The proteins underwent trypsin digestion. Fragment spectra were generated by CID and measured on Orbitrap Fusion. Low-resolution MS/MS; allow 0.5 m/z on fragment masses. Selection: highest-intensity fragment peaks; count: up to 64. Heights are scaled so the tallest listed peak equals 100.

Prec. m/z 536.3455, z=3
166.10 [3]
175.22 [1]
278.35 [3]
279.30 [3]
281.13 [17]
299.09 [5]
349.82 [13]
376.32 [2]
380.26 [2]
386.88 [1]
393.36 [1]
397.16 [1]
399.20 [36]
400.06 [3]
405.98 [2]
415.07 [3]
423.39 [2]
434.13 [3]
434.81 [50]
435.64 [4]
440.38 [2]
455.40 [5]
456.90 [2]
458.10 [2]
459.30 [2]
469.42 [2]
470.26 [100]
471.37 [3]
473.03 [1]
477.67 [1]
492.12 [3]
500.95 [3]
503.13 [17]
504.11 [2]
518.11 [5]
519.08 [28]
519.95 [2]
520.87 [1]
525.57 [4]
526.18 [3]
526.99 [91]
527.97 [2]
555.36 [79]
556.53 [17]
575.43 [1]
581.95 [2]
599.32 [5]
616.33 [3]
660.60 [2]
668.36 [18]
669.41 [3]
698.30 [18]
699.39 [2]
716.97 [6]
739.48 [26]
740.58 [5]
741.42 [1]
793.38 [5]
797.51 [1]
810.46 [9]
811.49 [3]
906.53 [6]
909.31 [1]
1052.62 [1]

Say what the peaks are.
555.36 = y5+, 668.36 = y6+, 739.48 = y7+, 810.46 = y8+, 405.98 = y8++, 455.40 = y9++, 599.32 = b5+, 698.30 = b6+, 349.82 = b6++, 797.51 = b7+, 399.20 = b7++, 434.81 = b8++, 470.26 = b9++, 1052.62 = b10+, 526.99 = b10++, 716.97 = b14++, 556.53 = y5+ isotope, 669.41 = y6+ isotope, 699.39 = b6+ isotope, 740.58 = y7+ isotope, 811.49 = y8+ isotope

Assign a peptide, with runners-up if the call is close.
{"[TMT6plex]-GVAAAVVAALPAVLR": 0.99}

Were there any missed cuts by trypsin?
No.

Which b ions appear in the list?
b5, b6, b7, b8, b9, b10 and b14.